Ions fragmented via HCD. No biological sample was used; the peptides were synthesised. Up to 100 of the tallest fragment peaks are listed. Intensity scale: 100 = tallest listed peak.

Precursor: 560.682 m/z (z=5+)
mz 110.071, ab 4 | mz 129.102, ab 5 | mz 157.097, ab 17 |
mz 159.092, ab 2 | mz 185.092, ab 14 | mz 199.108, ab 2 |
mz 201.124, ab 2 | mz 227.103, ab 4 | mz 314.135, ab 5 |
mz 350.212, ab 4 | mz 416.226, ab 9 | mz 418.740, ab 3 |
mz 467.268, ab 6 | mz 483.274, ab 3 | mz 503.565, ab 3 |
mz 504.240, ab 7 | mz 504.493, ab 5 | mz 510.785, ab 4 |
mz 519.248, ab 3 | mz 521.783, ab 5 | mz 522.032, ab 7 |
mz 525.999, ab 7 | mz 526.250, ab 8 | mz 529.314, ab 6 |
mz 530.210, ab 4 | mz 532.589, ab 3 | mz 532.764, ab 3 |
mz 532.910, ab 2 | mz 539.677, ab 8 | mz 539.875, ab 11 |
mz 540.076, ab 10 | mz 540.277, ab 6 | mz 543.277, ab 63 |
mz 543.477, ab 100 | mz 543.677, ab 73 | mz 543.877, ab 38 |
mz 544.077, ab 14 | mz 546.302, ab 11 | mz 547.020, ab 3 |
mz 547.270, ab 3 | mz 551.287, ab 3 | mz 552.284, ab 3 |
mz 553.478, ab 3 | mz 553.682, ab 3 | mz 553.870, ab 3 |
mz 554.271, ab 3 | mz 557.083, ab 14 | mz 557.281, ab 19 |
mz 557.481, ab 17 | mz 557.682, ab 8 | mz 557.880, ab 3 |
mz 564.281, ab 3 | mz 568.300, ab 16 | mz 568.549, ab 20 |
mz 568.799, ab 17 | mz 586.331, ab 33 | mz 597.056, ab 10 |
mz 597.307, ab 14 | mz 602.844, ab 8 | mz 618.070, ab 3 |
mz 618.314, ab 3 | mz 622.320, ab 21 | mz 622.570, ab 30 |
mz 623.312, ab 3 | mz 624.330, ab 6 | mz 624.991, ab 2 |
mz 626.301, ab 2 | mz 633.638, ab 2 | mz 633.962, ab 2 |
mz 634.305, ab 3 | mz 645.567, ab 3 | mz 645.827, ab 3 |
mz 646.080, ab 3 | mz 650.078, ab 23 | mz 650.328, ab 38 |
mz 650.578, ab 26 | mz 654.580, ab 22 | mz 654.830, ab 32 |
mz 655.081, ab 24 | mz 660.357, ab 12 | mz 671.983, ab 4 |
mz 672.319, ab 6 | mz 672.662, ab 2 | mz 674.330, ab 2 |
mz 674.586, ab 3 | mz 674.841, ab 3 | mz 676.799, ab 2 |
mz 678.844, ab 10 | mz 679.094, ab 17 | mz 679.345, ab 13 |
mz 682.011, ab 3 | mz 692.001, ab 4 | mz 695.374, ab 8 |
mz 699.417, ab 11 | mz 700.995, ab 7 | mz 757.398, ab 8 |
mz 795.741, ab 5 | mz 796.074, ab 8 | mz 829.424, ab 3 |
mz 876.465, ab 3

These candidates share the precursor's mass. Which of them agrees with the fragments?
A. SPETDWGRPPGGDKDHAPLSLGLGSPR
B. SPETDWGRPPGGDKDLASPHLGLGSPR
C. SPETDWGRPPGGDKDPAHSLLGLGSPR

It is B, SPETDWGRPPGGDKDLASPHLGLGSPR.

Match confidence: 99%
Peak assignments: 543.477 y26 5+ isotope, 543.677 y26 5+ 2nd isotope, 543.277 y26 5+, 543.877 y26 5+ 3rd isotope, 586.331 y6, 557.281 precursor-NH3 5+, 557.481 precursor-NH3 5+ isotope, 157.097 a2, 185.092 b2, 557.083 precursor-H2O 5+, 660.357 y13 2+, 546.302 y11 2+, 699.417 y7, 416.226 y4, 557.682 precursor-NH3 5+ 2nd isotope, 796.074 y23 3+ isotope, 602.844 y12 2+, 757.398 y22 3+, 695.374 y21 3+, 700.995 b20 3+, 467.268 y9 2+, 624.330 y19 3+, 529.314 y5, 314.135 b3, 795.741 y23 3+, 530.210 b5, 110.071 immonium H, 510.785 y10 2+, 350.212 y7 2+, 829.424 y24 3+, 483.274 y14 3+, 418.740 y8 2+, 557.880 precursor-NH3 5+ 3rd isotope, 676.799 b13 2+, 159.092 immonium W